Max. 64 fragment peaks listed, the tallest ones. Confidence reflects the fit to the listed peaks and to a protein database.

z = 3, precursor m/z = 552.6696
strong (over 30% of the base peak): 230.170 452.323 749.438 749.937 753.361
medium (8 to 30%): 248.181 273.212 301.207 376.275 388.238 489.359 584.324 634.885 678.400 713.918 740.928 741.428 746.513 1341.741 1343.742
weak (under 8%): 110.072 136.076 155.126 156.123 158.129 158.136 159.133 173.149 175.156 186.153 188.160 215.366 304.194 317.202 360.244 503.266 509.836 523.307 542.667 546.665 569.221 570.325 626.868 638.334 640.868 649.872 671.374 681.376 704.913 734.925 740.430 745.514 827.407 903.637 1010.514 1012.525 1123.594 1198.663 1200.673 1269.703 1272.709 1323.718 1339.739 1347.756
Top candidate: [TMT6plex]-ASYSDGK[TMT6plex]LK[TMT6plex]
Probability: 98%
Mods: a TMT 6/10/11-plex tag on the N-terminus, a TMT 6/10/11-plex tag on K7 and a TMT 6/10/11-plex tag on K9
Elemental formula: C66[13C]12H129N14[15N]3O21
Theoretical neutral mass: 1654.9863 Da
Mass error: +0.4 ppm
Source protein: DNA mismatch repair protein Mlh1 (MLH1, P40692)
Position in protein: 128-136
Taxon: Homo sapiens
Measured neutral mass: 1654.987 Da
Assignments: 376.275 [y1], 489.359 [y2], 903.637 [y4], 452.323 [y4(2+)], 509.836 [y5(2+)], 634.885 [y7(2+)], 678.400 [y8(2+)], 301.207 [b1], 388.238 [b2], 638.334 [b4], 753.361 [b5], 584.324 [b7(2+)], 640.868 [b8(2+)], 273.212 [a1], 360.244 [a2], 523.307 [a3], 546.665 [precursor-H2O(3+)], 136.076 [Y immonium], 230.170 [whole tag]

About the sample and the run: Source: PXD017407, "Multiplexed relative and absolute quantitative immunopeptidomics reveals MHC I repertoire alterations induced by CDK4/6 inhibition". The sample originates from Homo sapiens. Conditions of this sample: strain: IPC-298; material: cultured cells; extract: MHC class I immunoprecipitated peptides. The enzyme used for digestion was trypsin. Fragmentation was carried out by HCD, with Q Exactive HF as the instrument.